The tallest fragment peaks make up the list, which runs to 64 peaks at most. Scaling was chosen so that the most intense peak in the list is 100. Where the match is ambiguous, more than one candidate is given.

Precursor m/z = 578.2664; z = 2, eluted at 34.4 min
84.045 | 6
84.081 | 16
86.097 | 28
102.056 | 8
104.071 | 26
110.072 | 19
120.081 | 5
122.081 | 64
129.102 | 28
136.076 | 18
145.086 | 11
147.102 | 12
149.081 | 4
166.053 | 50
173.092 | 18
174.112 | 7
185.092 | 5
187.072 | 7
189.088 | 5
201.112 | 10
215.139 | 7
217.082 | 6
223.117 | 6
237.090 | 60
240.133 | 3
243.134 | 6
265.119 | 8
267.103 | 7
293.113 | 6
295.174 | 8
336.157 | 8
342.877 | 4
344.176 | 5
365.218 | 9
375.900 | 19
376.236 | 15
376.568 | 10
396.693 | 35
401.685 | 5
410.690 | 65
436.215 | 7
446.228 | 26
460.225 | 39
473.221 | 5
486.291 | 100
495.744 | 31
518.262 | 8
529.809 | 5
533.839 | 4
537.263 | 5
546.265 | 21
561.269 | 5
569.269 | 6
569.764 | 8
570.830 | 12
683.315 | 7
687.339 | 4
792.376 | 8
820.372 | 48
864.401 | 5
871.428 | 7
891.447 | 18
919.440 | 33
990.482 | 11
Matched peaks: 84.045 is E-H2O immonium; 102.056 is E immonium; 110.072 is H immonium; 120.081 is F immonium; 136.076 is Y immonium; 166.053 is y1; 173.092 is y2-CH4SO; 237.090 is y2; 265.119 is a2; 293.113 is b2; 336.157 is y3; 401.685 is b6-H2O^2+; 410.690 is b6^2+; 460.225 is b7^2+; 473.221 is y4; 495.744 is b8^2+; 546.265 is precursor-CH4SO^2+; 683.315 is b5; 792.376 is a6; 820.372 is b6; 891.447 is a7; 919.440 is b7; 990.482 is b8
Possible identities:
1. YERFSHVAM[Oxidation] - very high
Calculated mass: 1154.5179 Da
Precursor error: +0.3 ppm
Matched intensity: 47%
Backbone bonds with an ion: 5 of 8
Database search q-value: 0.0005
Protein: CCR4-NOT transcription complex subunit 9 (CNOT9, Q92600)
Position in protein: 203-211
Observed mass: 1154.518 Da
Order not fixed by the main ion series: Y1-E2, R3-S5

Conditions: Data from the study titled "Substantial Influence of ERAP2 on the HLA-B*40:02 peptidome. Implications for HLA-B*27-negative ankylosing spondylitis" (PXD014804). The specimen is from Homo sapiens. HLA class I peptides immunopurified from 1x10^9 cells with W6/32 antibody, eluted with 1% TFA, 5 kDa filtered; Reprosil C18-Aqua capillary column, 180 min 7-40% acetonitrile gradient, Q Exactive Plus data-dependent MS/MS. Recorded for this sample: strain: HMy2.C1R transfected with HLA-B*40:02; material: B lymphoblastoid cells; extract: HLA class I-bound peptides (W6/32 immunoaffinity, acid elution). Proteolytic digestion was not part of the sample preparation. Fragmentation by HCD.